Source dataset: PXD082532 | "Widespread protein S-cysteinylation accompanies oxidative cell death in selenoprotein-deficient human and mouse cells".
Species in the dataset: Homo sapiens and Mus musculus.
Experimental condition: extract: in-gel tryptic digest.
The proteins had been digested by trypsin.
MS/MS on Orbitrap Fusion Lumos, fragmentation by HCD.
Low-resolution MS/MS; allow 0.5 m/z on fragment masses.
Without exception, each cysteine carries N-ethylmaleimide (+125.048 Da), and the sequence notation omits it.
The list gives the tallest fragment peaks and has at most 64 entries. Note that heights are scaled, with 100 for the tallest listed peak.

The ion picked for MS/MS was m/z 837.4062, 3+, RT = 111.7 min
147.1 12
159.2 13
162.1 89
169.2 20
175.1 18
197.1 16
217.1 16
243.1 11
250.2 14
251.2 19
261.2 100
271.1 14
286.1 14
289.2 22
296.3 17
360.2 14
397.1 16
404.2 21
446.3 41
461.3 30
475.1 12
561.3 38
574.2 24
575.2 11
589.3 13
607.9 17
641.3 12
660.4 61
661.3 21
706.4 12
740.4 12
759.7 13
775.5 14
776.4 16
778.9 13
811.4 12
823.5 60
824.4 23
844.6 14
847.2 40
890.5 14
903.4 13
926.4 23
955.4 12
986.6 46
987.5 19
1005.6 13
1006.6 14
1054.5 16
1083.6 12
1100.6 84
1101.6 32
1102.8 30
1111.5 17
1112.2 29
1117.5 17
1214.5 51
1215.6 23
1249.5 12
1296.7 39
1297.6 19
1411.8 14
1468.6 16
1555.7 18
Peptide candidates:
- (ac)-FVDGLMIHSGDPVNYYVDTAVR (0.55)
What each peak is:
  162.1 a1
  175.1 y1
  261.2 a2
  271.1 b2-H2O
  289.2 b2
  404.2 b3
  446.3 y4
  461.3 b4
  561.3 y5
  574.2 b5
  575.2 b5 M+1
  607.9 b11++
  660.4 y6
  661.3 y6 M+1
  823.5 y7
  824.4 y7 M+1
  844.6 b15++
  847.2 y15++
  903.4 y16++
  926.4 b16++
  955.4 b8
  986.6 y8
  987.5 y8 M+1
  1083.6 b19++
  1100.6 y9
  1101.6 y9 M+1
  1111.5 y20++
  1214.5 b11
  1215.6 b11 M+1
  1296.7 y11
  1297.6 y11 M+1
  1411.8 y12
  1468.6 y13
  1555.7 y14